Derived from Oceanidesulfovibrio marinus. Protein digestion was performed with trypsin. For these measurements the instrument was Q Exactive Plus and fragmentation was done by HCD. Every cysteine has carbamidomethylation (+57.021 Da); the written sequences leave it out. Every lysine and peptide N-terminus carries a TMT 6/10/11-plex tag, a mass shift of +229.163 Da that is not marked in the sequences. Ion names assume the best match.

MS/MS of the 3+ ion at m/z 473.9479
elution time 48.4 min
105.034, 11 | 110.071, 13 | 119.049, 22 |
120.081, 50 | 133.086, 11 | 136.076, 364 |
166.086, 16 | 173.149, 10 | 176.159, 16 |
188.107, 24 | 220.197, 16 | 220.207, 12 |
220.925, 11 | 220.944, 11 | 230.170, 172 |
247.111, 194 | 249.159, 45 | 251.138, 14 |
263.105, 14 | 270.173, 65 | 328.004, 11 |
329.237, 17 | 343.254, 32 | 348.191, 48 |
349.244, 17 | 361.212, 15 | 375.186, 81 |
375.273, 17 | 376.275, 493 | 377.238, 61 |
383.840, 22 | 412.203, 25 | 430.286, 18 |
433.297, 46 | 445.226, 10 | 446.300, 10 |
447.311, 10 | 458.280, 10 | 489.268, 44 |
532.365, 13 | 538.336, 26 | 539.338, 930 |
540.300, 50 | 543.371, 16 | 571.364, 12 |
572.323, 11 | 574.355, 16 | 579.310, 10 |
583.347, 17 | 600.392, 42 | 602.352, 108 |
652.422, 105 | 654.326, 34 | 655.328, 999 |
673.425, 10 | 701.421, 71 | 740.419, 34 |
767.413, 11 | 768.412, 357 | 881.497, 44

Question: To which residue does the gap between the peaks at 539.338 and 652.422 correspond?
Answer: Peak-to-peak difference 113.084; matches leucine or isoleucine (L/I), residue mass 113.084.

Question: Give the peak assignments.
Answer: 376.275 = y(1) +K, 539.338 = y(2) +Y, 270.173 = y(2)++, 652.422 = y(3) +I, 377.238 = b(1) +F, 540.300 = b(2) +Y, 655.328 = b(3) +D, 768.412 = b(4) +I, 881.497 = b(5) +I, 349.244 = a(1), 740.419 = a(4), 120.081 = Imm-F, 136.076 = Imm-Y, 230.170 = whole tag

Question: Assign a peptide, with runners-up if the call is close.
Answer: FYDIIYK
ID confidence: near certain, 98%
Also possible: none

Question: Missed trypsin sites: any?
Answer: No missed cleavages.

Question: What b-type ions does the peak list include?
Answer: b1, b2, b3, b4 and b5.

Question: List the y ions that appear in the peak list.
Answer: y1, y2 and y3.